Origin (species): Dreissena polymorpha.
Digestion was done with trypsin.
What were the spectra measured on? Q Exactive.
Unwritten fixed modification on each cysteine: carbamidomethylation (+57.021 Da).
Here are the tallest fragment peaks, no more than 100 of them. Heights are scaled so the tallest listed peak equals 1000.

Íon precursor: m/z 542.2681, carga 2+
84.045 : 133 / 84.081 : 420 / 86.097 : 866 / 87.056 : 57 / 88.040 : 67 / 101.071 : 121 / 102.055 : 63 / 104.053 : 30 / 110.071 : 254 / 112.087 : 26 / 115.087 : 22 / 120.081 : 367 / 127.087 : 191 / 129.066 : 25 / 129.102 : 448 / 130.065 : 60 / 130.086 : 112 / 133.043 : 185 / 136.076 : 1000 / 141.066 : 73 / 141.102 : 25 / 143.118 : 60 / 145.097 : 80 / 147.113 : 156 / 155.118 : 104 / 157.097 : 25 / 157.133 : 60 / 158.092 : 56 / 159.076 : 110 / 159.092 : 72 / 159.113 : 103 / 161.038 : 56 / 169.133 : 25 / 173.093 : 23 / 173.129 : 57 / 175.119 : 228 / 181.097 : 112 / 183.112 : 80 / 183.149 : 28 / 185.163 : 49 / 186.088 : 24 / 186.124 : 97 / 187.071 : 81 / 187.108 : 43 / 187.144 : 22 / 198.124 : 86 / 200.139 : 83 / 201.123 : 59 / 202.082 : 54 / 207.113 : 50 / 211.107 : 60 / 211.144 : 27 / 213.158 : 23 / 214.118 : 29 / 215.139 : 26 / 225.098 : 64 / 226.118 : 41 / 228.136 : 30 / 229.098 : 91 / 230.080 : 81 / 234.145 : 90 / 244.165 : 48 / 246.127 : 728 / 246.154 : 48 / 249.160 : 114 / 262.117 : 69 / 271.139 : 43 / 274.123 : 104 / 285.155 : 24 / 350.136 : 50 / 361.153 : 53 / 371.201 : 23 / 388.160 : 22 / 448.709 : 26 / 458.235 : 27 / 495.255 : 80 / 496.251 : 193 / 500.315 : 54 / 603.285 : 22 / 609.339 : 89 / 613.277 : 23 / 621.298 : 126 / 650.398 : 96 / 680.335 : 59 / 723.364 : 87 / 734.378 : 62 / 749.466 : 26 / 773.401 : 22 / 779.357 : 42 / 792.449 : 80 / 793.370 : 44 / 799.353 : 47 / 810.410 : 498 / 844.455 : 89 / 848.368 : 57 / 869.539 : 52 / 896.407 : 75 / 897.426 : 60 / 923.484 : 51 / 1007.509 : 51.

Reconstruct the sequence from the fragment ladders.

A neutral mass of 1082.522 Da follows from the precursor at m/z 542.2681 with charge 2+.

y series, C-terminal end first, starting from the mass of water plus a proton (19.018):
y1 175.119: +156.101 = R
y? 496.251: +321.132 = a gap (residues unknown)
y? 609.339: +113.088 = L/I
y? 810.410: +201.071 = tentatively N + S, order unknown
y? 923.484: +113.074 = L/I
Subtract the last y ion from the whole peptide (MH+): 160.04 = C(+57.02)

b ladder as read from the N-terminus, with a proton (1.007) as the base:
b2 274.123: +273.116 = tentatively C(+57.02) + L/I, or S + W, order unknown
b3 361.153: +87.030 = S

From b 361.153, y 609.339 and the neutral mass: 114.04 = N

Combined: CLSNL(321.132 Da)R. These steps give only the mass of each gap. Mass does not tell L from I, so L stands for either.

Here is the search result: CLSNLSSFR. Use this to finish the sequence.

321.132 Da is SSF, whose residues add up to 321.132.
Its calculated mass is 1082.518 Da, and the precursor gives 1082.522.

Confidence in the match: 0.98
Annotation:
86.10 Imm-L/I
87.06 Imm-N
112.09 Imm-R-NH3
120.08 Imm-F
133.04 a1
158.09 y1-NH3
175.12 y1
246.13 a2
274.12 b2
361.15 b3
496.25 y4
609.34 y5
810.41 y7
923.48 y8